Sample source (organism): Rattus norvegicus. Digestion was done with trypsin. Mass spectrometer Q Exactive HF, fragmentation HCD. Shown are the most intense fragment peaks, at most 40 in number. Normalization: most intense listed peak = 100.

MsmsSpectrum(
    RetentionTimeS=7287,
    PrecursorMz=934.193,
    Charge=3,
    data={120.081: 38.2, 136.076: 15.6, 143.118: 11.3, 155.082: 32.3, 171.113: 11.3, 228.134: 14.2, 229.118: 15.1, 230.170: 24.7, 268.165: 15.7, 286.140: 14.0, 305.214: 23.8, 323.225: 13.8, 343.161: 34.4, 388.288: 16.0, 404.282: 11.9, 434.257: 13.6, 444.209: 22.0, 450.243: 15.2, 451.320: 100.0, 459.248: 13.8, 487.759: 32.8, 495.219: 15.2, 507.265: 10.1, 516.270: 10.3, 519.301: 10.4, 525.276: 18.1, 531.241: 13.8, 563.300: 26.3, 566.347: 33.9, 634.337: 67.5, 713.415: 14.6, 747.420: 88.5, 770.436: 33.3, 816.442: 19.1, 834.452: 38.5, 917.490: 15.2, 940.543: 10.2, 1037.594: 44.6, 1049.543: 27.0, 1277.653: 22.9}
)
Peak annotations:
451.320,y1
566.347,y2
713.415,y3
770.436,y4
940.543,y6
1037.594,y7
519.301,y7++
434.257,b1
563.300,b2
634.337,b3
747.420,b4
834.452,b5
1049.543,b8
1277.653,b10
816.442,b5-H2O
917.490,b6-H2O
143.118,internal GL-CO
155.082,internal PG
171.113,internal GL
228.134,internal GGL
229.118,internal LD
268.165,internal LPG
286.140,internal GLD
343.161,internal GGLD
120.081,immonium F
305.214,whole tag
ID: [TMTpro]-EEALSTGGLDLIFLPGLGFDK[TMTpro] - 99%
Mods: a TMTpro tag on the N-terminus and a TMTpro tag on K21 | Calculated monoisotopic mass: 2799.5555 Da | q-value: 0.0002 | Precursor neutral mass: 2799.557 Da | Order not shown by the fragments: T6-G8, L9-D10, L11-L14, G16-L17